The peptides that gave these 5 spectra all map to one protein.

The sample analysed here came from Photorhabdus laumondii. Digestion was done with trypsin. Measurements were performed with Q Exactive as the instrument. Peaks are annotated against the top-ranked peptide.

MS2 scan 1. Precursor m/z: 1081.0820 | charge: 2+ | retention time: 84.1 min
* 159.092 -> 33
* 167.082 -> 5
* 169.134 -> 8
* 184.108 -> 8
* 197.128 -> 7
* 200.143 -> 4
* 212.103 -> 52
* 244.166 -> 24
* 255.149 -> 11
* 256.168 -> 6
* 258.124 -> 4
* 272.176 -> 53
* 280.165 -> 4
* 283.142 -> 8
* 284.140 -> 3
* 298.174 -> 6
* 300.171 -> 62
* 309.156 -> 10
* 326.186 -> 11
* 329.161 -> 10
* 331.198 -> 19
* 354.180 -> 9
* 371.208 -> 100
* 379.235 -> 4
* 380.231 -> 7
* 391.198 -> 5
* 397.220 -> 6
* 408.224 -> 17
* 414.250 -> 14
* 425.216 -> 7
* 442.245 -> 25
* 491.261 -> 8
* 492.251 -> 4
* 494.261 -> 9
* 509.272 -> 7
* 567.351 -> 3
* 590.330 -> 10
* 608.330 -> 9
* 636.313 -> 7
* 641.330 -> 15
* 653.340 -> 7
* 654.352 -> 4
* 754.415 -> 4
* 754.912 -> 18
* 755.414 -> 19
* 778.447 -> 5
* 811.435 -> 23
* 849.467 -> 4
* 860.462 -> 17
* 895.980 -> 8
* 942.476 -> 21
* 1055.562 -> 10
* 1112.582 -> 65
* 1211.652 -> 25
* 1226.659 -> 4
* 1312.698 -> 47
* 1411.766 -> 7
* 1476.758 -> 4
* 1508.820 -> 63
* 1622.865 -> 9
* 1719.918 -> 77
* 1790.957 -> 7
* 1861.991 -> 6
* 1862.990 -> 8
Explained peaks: 244.166 is y2 +PK; 331.198 is y3 +S; 494.261 is y4 +Y; 641.330 is y5 +F; 754.415 is y6 +L; 811.435 is y7 +G; 942.476 is y8 +M; 1055.562 is y9 +L; 1112.582 is y10 +G; 1211.652 is y11 +V; 1312.698 is y12 +T; 1411.766 is y13 +V; 1508.820 is y14 +P; 754.912 is y14²⁺; 1622.865 is y15 +N; 1719.918 is y16 +P; 860.462 is y16²⁺; 1790.957 is y17 +A; 895.980 is y17²⁺; 1861.991 is y18 +A; 300.171 is b2 +WL; 371.208 is b3 +A; 442.245 is b4 +A; 653.340 is b6 +PN; 849.467 is b8 +PV; 636.313 is b6-NH3; 272.176 is a2; 414.250 is a4; 169.134 is int(PV-CO); 184.108 is int(PN-CO); 197.128 is int(PV); 212.103 is int(PN); 256.168 is int(LAA); 280.165 is int(PVT-H2O); 283.142 is int(APN); 298.174 is int(PVT); 309.156 is int(PNP); 354.180 is int(AAPN); 408.224 is int(PNPV); 509.272 is int(PNPVT); 567.351 is int(PVTVGL); 159.092 is imm. W; 284.140 is int(APN)+i; 654.352 is b6+i; 755.414 is y14²⁺+i; 1862.990 is y18+i
Shortlist:
- WLAAPNPVTVGLMGLFYSPK: 99%

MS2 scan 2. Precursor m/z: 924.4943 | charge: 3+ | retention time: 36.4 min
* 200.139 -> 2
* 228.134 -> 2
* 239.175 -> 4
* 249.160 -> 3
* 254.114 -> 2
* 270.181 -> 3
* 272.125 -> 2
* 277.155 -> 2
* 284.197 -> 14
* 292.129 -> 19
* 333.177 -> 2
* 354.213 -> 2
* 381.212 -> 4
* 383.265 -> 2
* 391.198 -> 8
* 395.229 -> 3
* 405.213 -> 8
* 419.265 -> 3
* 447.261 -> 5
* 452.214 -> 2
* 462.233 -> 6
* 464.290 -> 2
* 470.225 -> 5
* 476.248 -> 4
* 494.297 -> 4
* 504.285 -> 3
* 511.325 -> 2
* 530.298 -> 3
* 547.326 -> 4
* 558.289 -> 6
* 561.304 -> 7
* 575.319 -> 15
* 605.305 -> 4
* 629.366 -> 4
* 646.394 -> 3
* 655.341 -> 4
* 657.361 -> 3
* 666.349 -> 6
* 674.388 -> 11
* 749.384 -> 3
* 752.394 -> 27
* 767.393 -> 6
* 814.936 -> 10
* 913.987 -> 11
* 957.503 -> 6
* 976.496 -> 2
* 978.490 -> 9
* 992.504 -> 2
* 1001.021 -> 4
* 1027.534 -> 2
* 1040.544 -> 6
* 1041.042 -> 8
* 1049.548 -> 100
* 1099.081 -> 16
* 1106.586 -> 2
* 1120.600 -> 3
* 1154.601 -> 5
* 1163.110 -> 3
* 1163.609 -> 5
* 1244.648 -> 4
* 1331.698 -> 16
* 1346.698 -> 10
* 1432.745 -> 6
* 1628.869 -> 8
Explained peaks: 333.177 is y3 +GEK; 558.289 is y5 +PQ; 655.341 is y6 +P; 752.394 is y7 +P; 978.490 is y9 +PE; 1106.586 is y10 +K; 1331.698 is y12 +PQ; 666.349 is y12²⁺; 1432.745 is y13 +T; 1628.869 is y15 +PV; 814.936 is y15²⁺; 913.987 is y17²⁺ +PT; 957.503 is y18²⁺ +S; 1001.021 is y19²⁺ +S; 1049.548 is y20²⁺ +P; 1099.081 is y21²⁺ +V; 1163.110 is y22²⁺ +Q; 1244.648 is y23²⁺ +Y; 284.197 is b3 +VAI; 447.261 is b4 +Y; 575.319 is b5 +Q; 674.388 is b6 +V; 992.504 is y19-NH3²⁺; 1040.544 is y20-H2O²⁺; 1041.042 is y20-NH3²⁺; 1154.601 is y22-NH3²⁺; 657.361 is b6-NH3; 419.265 is a4; 547.326 is a5; 646.394 is a6; 200.139 is int(QV-CO); 228.134 is int(QV); 249.160 is int(IY-CO); 254.114 is int(PSS-H2O); 272.125 is int(PSS); 277.155 is int(IY); 292.129 is int(YQ); 354.213 is int(PQK); 391.198 is int(YQV); 395.229 is int(PTPV); 405.213 is int(IYQ); 470.225 is int(PSSPT); 476.248 is int(AIYQ); 504.285 is int(IYQV); 1163.609 is y22²⁺+i
Shortlist:
- VAIYQVPSSPTPVTPQKPEPPPQGEK: 99%

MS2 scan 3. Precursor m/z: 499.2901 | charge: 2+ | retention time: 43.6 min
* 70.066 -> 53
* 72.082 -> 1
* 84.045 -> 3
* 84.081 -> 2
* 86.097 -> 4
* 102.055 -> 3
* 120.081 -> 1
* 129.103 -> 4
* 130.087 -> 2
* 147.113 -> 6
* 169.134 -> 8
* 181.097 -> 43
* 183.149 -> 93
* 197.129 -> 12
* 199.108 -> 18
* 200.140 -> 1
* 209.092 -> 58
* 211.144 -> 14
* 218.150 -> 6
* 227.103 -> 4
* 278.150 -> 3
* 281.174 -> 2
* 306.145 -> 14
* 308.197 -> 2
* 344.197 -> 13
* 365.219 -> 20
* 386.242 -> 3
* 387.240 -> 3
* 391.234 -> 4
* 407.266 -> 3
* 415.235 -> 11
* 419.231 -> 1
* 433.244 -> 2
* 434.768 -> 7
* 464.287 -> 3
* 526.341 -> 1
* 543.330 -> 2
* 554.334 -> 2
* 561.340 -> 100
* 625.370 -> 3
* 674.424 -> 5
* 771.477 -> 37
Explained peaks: 147.113 is y1 +K; 218.150 is y2 +A; 365.219 is y3 +F; 464.287 is y4 +V; 561.340 is y5 +P; 281.174 is y5²⁺; 674.424 is y6 +I; 771.477 is y7 +P; 386.242 is y7²⁺; 434.768 is y8²⁺ +P; 227.103 is b2 +EP; 129.103 is y1-H2O; 130.087 is y1-NH3; 200.140 is y2-H2O; 209.092 is b2-H2O; 306.145 is b3-H2O; 419.231 is b4-H2O; 102.055 is a1; 199.108 is a2; 169.134 is int(PV-CO); 183.149 is int(PI-CO); 197.129 is int(PV); 211.144 is int(PI); 308.197 is int(PPI); 344.197 is int(PVF); 407.266 is int(PIPV); 415.235 is int(PVFA); 554.334 is int(PIPVF); 625.370 is int(PIPVFA); 70.066 is imm. P; 72.082 is imm. V; 84.045 is imm. E-H2O; 84.081 is imm. K-NH3; 86.097 is imm. L/I; 120.081 is imm. F
Shortlist:
- EPPIPVFAK: 99%

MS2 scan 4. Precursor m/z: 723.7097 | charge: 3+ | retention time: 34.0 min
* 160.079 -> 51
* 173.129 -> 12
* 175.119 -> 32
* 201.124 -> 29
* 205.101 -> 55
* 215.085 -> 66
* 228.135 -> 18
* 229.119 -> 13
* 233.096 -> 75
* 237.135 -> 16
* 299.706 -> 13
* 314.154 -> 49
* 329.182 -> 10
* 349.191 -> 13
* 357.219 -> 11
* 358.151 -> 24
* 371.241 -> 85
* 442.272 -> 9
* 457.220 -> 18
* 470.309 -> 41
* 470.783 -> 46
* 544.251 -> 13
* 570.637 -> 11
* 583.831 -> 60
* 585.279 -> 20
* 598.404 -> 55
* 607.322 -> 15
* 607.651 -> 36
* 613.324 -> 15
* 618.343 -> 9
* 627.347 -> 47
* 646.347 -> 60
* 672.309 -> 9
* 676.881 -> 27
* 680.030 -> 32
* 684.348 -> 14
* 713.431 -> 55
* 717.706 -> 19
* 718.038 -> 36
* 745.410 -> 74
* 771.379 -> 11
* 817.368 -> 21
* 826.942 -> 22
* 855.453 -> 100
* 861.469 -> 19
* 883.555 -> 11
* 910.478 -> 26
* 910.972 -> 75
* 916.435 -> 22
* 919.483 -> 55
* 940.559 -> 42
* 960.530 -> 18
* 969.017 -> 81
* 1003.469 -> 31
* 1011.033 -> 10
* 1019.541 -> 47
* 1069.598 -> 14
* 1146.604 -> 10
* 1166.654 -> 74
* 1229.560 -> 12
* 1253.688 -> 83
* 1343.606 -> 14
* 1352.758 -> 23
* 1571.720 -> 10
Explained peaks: 175.119 is y1 +R; 371.241 is y3 +PV; 470.309 is y4 +V; 598.404 is y5 +K; 299.706 is y5²⁺; 713.431 is y6 +D; 357.219 is y6²⁺; 442.272 is y8²⁺ +GL; 940.559 is y9 +G; 470.783 is y9²⁺; 1069.598 is y10 +E; 1166.654 is y11 +P; 583.831 is y11²⁺; 1253.688 is y12 +S; 627.347 is y12²⁺; 1352.758 is y13 +V; 676.881 is y13²⁺; 745.410 is y14²⁺ +H; 826.942 is y15²⁺ +Y; 855.453 is y16²⁺ +G; 919.483 is y17²⁺ +Q; 613.324 is y17³⁺; 969.017 is y18²⁺ +V; 646.347 is y18³⁺; 1019.541 is y19²⁺ +T; 680.030 is y19³⁺; 233.096 is b2 +MT; 817.368 is b7; 916.435 is b8 +V; 1003.469 is b9 +S; 1229.560 is b11 +PE; 1343.606 is b13 +GG; 672.309 is b13²⁺; 1571.720 is b15 +LD; 618.343 is y12-H2O²⁺; 910.478 is y17-H2O²⁺; 910.972 is y17-NH3²⁺; 1011.033 is y19-NH3²⁺; 215.085 is b2-H2O; 314.154 is b3-H2O; 205.101 is a2; 717.706 is prec-H2O³⁺; 718.038 is prec-NH3³⁺; 173.129 is int(TV-CO); 201.124 is int(TV); 228.135 is int(VQ); 229.119 is int(LD); 237.135 is int(HV); 329.182 is int(TVQ); 358.151 is int(GYH); 457.220 is int(GYHV)
Shortlist:
- MTVQGYHVSPEGGLDKVPVR: 99%

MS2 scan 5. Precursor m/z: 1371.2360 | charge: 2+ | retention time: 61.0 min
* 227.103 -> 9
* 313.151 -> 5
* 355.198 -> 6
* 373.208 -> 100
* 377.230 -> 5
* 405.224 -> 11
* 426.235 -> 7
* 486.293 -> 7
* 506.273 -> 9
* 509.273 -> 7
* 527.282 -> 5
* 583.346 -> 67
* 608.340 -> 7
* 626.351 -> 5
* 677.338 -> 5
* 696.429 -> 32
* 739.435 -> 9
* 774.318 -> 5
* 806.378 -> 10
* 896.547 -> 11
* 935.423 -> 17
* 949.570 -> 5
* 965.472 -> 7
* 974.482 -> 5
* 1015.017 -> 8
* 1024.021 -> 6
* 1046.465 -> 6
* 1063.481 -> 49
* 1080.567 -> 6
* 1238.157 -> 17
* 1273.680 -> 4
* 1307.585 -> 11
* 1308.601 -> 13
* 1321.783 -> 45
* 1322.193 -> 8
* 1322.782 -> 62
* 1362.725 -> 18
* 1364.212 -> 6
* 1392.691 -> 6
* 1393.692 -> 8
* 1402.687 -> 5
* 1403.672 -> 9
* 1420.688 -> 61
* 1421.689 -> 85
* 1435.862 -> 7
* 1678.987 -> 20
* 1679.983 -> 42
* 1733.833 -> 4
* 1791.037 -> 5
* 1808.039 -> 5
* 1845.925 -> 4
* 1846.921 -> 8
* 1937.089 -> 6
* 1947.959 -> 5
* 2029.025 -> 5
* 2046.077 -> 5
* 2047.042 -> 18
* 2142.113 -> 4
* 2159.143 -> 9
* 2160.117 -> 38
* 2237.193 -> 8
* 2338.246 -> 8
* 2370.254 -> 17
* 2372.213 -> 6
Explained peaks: 373.208 is y3 +PEK; 486.293 is y4 +I; 583.346 is y5 +P; 696.429 is y6 +L; 896.547 is y8 +TV; 1321.783 is y12; 1678.987 is y15 +PFI; 405.224 is b4; 506.273 is b5 +T; 677.338 is b7 +GN; 806.378 is b8 +E; 935.423 is b9 +E; 1063.481 is b10 +Q; 1420.688 is b13 +PFI; 1845.925 is b17; 355.198 is y3-H2O; 1046.465 is b10-NH3; 1402.687 is b13-H2O; 1403.672 is b13-NH3; 965.472 is b18-NH3²⁺; 377.230 is a4; 1392.691 is a13; 1362.725 is prec-NH3²⁺; 227.103 is int(PE); 313.151 is int(PSQ); 426.235 is int(IPSQ); 527.282 is int(PSQIT); 626.351 is int(PSQITV); 1322.782 is y12+i; 1393.692 is a13+i; 1421.689 is b13+i; 1846.921 is b17+i
Shortlist:
- VPAHTGNEEQPFIPSQITVLPIPEK: 99%

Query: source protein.
Killer protein of pyocin s3 (GPY51_16160, A0A6L9JUP4).

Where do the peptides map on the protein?
EPPIPVFAK (129-137), VAIYQVPSSPTPVTPQKPEPPPQGEK (161-186), WLAAPNPVTVGLMGLFYSPK (249-268), MTVQGYHVSPEGGLDKVPVR (309-328), VPAHTGNEEQPFIPSQITVLPIPEK (362-386).

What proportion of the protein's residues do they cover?
100 of 557 residues; coverage 18%.